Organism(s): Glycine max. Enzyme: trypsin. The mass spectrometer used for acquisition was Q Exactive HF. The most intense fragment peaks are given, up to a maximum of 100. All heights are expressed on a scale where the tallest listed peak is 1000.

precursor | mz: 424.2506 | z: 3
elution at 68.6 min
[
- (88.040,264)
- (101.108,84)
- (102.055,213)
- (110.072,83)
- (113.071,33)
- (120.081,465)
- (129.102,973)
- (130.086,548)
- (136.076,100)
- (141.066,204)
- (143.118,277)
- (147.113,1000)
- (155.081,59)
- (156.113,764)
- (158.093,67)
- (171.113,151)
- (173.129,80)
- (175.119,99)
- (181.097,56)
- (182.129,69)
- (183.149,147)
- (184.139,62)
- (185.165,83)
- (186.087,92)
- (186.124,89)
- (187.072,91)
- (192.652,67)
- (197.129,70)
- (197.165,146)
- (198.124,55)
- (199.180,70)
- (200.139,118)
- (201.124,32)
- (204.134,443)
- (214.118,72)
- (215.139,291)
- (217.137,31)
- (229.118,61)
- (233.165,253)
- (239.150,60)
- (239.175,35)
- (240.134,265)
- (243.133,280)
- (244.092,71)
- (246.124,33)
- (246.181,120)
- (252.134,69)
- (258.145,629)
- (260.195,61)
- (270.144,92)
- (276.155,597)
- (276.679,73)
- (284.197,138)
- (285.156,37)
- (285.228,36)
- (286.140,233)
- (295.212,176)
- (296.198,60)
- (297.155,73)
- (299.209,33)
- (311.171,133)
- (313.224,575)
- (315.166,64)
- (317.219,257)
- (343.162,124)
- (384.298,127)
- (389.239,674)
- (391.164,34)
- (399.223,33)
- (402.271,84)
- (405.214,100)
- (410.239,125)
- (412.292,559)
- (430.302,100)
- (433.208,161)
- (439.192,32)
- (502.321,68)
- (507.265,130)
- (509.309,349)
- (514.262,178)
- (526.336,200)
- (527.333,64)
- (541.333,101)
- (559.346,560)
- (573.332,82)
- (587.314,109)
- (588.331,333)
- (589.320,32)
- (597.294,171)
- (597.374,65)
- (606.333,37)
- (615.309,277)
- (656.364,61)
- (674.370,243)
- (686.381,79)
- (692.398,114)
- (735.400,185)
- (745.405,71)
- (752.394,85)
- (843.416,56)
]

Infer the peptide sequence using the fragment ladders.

The precursor's neutral mass is 1269.730 Da, given m/z 424.2506 and charge 3+.

y series, C-terminal end first, starting from the mass of water plus a proton (19.018):
y1 147.113: +128.095 = K
y2 276.155: +129.042 = E
y3 389.239: +113.084 = L/I
y4 502.321: +113.082 = L/I
y5 559.346: +57.025 = G
y6 674.370: +115.024 = D
y7 745.405: +71.035 = A
Final y -> MH+: 525.33 = an unassigned stretch

The b series goes from the N-terminus, and its starting value is a proton (1.007):
b2 200.139: +199.132 = possibly A + K
b3 313.224: +113.085 = L/I
b4 412.292: +99.068 = V
b5 526.336: +114.044 = N
b6 597.374: +71.038 = A

Sequence with mass gaps: [199.132 Da]LVNADGLLEK. L stands for leucine or isoleucine, which have the same mass.

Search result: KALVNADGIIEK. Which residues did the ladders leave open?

KA weighs 199.132, for the gap of 199.132.
Its calculated mass is 1269.729 Da, and the precursor gives 1269.730.

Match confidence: 99%
Interpreted peaks: 88.040 (immonium D) | 101.108 (a1) | 102.055 (immonium E) | 129.102 (y1-H2O) | 130.086 (y1-NH3) | 147.113 (y1) | 182.129 (b2-H2O) | 200.139 (b2) | 244.092 (internal ADG) | 258.145 (y2-H2O) | 276.155 (y2) | 284.197 (internal ALV) | 285.156 (internal VNA) | 285.228 (a3) | 286.140 (internal DGI) | 295.212 (b3-H2O) | 296.198 (b3-NH3) | 313.224 (b3) | 384.298 (a4) | 389.239 (y3) | 399.223 (internal DGII) | 412.292 (b4) | 502.321 (y4) | 509.309 (b5-NH3) | 526.336 (b5) | 541.333 (y5-H2O) | 559.346 (y5) | 597.374 (b6) | 656.364 (y6-H2O) | 674.370 (y6) | 745.405 (y7) | 752.394 (b8-NH3)